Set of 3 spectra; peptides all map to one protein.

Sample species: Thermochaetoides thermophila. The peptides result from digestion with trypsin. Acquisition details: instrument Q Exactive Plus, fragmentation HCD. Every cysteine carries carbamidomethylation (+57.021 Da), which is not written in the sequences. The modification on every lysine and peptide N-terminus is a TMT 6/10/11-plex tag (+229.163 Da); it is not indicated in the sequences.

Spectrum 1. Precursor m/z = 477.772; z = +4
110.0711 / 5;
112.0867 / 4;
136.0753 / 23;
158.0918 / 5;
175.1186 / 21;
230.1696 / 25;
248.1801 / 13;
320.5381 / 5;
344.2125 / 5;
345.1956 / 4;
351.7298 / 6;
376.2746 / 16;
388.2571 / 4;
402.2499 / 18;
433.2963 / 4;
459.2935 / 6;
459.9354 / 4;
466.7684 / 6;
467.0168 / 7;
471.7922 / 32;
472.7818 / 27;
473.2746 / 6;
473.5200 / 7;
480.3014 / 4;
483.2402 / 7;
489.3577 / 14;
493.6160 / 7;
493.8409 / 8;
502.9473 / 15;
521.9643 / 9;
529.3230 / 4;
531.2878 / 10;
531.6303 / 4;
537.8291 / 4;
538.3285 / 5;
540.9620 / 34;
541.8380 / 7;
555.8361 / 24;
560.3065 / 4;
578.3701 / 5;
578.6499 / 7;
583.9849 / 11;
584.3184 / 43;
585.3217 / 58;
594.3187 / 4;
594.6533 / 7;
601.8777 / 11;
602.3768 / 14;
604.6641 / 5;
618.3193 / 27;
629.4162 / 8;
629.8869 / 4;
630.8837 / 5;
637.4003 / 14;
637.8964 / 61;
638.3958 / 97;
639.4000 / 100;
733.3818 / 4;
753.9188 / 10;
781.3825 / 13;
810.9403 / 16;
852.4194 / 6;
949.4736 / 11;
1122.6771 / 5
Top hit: DKTRPAYSENIR 99%
Marked peaks: 112.0867 -> Imm-R-NH3 | 136.0753 -> Imm-Y | 158.0918 -> y1-NH3 | 175.1186 -> y1 | 230.1696 -> whole tag | 320.5381 -> b4 3+ | 345.1956 -> b1 | 351.7298 -> b2 2+ | 402.2499 -> y3 | 459.9354 -> b8 3+ | 471.7922 -> b4-NH3 2+ | 473.2746 -> p-H2O 4+ | 473.5200 -> p-NH3 4+ | 480.3014 -> b4 2+ | 502.9473 -> b9 3+ | 521.9643 -> y11 3+ | 531.2878 -> y4 | 540.9620 -> b10 3+ | 555.8361 -> b6-NH3 2+ | 618.3193 -> y5 | 753.9188 -> b9 2+ | 781.3825 -> y6 | 810.9403 -> b10 2+ | 852.4194 -> y7 | 949.4736 -> y8

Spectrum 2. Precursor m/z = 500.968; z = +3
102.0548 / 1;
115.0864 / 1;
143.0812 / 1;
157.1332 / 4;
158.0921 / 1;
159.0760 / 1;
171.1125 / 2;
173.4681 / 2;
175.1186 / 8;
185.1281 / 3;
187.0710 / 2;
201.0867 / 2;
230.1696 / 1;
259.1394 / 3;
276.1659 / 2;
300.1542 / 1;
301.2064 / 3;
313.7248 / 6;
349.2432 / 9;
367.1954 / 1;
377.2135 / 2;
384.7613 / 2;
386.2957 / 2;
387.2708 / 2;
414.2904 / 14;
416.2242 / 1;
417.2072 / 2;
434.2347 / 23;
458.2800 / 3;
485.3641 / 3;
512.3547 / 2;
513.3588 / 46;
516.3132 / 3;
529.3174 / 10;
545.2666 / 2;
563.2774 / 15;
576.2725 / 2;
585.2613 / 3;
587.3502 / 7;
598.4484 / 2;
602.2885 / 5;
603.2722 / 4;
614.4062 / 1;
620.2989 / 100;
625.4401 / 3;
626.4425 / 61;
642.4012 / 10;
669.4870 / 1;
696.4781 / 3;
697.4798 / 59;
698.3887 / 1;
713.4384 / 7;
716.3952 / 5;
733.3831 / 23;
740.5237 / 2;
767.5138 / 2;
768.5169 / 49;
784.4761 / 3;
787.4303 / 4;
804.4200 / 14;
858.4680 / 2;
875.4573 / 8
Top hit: ALVLAALGEGTTR 99%
Marked peaks: 102.0548 -> Imm-E | 115.0864 -> int AA-CO | 143.0812 -> int AA | 157.1332 -> int LA-CO | 158.0921 -> y1-NH3 | 159.0760 -> int GT | 171.1125 -> int LG | 175.1186 -> y1 | 185.1281 -> int LA | 187.0710 -> int GE | 230.1696 -> whole tag | 259.1394 -> y2-NH3 | 276.1659 -> y2 | 300.1542 -> int LGE | 301.2064 -> b1 | 367.1954 -> y7 2+ | 377.2135 -> y3 | 386.2957 -> a2 | 414.2904 -> b2 | 416.2242 -> y4-H2O | 417.2072 -> y4-NH3 | 434.2347 -> y4 | 485.3641 -> a3 | 513.3588 -> b3 | 545.2666 -> y5-H2O | 563.2774 -> y5 | 598.4484 -> a4 | 602.2885 -> y6-H2O | 603.2722 -> y6-NH3 | 620.2989 -> y6 | 626.4425 -> b4 | 669.4870 -> a5 | 697.4798 -> b5 | 733.3831 -> y7 | 740.5237 -> a6 | 768.5169 -> b6 | 804.4200 -> y8 | 875.4573 -> y9

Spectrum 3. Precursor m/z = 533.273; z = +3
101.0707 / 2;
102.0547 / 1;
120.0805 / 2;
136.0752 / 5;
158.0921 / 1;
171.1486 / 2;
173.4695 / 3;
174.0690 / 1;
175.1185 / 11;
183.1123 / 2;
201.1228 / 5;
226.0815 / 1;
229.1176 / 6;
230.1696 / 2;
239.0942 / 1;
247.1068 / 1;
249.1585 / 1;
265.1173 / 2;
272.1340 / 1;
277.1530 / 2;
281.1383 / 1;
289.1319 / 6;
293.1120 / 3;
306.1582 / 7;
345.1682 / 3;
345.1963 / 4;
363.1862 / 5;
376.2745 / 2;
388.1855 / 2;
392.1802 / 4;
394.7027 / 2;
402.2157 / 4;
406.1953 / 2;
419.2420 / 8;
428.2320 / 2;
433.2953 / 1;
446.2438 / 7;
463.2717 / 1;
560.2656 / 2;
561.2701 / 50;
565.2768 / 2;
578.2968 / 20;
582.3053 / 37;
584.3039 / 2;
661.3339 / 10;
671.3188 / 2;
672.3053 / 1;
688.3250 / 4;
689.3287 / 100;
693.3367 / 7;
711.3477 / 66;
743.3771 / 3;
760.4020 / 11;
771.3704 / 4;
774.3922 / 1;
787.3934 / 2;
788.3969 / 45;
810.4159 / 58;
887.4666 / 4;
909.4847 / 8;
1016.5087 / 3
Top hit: DTDQVVEYLMR 99%
Marked peaks: 101.0707 -> Imm-Q | 102.0547 -> Imm-E | 136.0752 -> Imm-Y | 158.0921 -> y1-NH3 | 175.1185 -> y1 | 201.1228 -> int VE-CO | 229.1176 -> int VE | 230.1696 -> whole tag | 249.1585 -> int YL-CO | 265.1173 -> int EY-CO | 277.1530 -> int YL | 289.1319 -> y2-NH3 | 293.1120 -> int EY | 306.1582 -> y2 | 345.1963 -> b1 | 388.1855 -> int EYL-H2O | 392.1802 -> int VEY | 402.2157 -> y3-NH3 | 406.1953 -> int EYL | 419.2420 -> y3 | 428.2320 -> b2-H2O | 446.2438 -> b2 | 561.2701 -> b3 | 565.2768 -> y4-NH3 | 582.3053 -> y4 | 661.3339 -> a4 | 671.3188 -> b4-H2O | 672.3053 -> b4-NH3 | 689.3287 -> b4 | 693.3367 -> y5-H2O | 711.3477 -> y5 | 760.4020 -> a5 | 771.3704 -> b5-NH3 | 788.3969 -> b5 | 810.4159 -> y6 | 887.4666 -> b6 | 909.4847 -> y7 | 1016.5087 -> b7

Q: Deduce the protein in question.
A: Pentafunctional AROM polypeptide (CTHT_0008860, G0S061, Chaetomium thermophilum).